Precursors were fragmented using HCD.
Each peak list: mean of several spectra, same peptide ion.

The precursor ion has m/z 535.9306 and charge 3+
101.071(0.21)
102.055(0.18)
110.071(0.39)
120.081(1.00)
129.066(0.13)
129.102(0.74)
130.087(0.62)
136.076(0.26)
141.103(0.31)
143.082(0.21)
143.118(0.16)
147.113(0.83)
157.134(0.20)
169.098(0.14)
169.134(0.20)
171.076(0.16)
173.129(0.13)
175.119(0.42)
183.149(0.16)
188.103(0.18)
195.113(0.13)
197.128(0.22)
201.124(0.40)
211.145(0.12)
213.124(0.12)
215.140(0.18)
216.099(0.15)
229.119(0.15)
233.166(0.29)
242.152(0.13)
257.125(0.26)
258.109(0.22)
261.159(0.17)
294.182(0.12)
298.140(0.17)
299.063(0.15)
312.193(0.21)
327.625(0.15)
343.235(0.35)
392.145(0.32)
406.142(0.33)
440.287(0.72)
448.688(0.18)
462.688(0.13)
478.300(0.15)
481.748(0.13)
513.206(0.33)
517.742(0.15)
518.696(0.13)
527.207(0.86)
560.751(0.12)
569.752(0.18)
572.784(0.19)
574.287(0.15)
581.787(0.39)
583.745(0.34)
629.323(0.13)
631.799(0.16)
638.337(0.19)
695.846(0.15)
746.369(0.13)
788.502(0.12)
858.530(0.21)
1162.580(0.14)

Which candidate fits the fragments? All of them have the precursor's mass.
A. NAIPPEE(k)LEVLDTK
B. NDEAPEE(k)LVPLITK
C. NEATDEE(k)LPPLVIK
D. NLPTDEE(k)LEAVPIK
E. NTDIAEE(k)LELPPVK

NTDIAEE(k)LELPPVK, listed as E. b and y ions with a match: 2 for A, 3 for B, 2 for C, 2 for D and 10 for E.

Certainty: 99%
Marked peaks: 102.055 immonium E, 129.102 y1-H2O, 130.087 y1-NH3, 147.113 y1, 188.103 a2, 216.099 b2, 294.182 int(PPV), 343.235 y3, 440.287 y4, 481.748 y8++, 572.784 y10-H2O++, 581.787 y10++, 629.323 y11-H2O++, 638.337 y11++, 695.846 y12++, 746.369 y13++, 1162.580 y10